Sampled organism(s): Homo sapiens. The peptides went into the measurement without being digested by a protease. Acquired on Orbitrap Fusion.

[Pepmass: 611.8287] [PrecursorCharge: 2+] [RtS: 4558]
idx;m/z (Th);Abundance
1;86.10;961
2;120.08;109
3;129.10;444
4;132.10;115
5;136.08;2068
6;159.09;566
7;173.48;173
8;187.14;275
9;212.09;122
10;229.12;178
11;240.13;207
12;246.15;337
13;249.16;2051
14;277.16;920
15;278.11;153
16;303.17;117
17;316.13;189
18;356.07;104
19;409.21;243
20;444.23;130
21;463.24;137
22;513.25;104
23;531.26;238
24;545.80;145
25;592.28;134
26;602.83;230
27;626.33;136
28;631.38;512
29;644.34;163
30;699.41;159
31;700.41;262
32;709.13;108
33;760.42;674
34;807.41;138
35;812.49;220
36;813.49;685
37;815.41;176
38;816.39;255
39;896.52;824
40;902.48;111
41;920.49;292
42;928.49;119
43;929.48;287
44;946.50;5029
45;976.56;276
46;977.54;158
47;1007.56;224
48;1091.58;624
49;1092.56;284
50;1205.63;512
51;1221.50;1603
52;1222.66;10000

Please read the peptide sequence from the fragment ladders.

The 2+ precursor at m/z 611.8287 corresponds to a neutral mass of 1221.643 Da.

y series | from C-terminus | start H2O + H+ (19.018):
y1 132.10: +113.08 = L/I
y2 246.15: +114.05 = N
y3 303.17: +57.02 = G
y? 631.38: +328.21 = an unresolved gap
y? 760.42: +129.04 = E
y? 946.50: +186.08 = W
Whole peptide (MH+) minus the last y ion: 276.15 = tentatively L/I + Y, order unknown

The b ions, taken from the N-terminus, build up from a proton (1.007):
b2 277.16: +276.15 = tentatively L/I + Y, order unknown
b3 463.24: +186.08 = W
b4 592.28: +129.04 = E
b6 807.41: +215.13 = tentatively K + S, order unknown
b7 920.49: +113.08 = L/I
Remaining mass between the last b ion and MH+ - H2O: 284.15 = tentatively Q + R, order unknown

Reading, N- to C-terminus: [276.15]WE[215.13]LGNL (unresolved stretches are given as masses). Leu and Ile weigh the same, so both are written L.

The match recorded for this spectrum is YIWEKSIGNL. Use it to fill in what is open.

YI accounts for the 276.15 gap (calc. 276.147).
KS accounts for the 215.13 gap (calc. 215.127).
The whole peptide comes to 1221.639 Da, against 1221.643 measured.

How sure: very high, 99%
Fragment matches: precursor = 1222.66 | y8 = 946.50 | immonium Y = 136.08 | a2 = 249.16 | immonium L/I = 86.10 | b2 = 277.16 | y7 = 760.42 | immonium W = 159.09 | y6 = 631.38 | y2 = 246.15 | b7 = 920.49 | y8-NH3 = 929.48 | internal-WEKS = 531.26 | internal-WE = 316.13 | y2-NH3 = 229.12 | b6 = 807.41 | b3 = 463.24 | b4 = 592.28 | internal-WEK = 444.23 | y8-H2O = 928.49 | y3 = 303.17 | y1 = 132.10 | b7-H2O = 902.48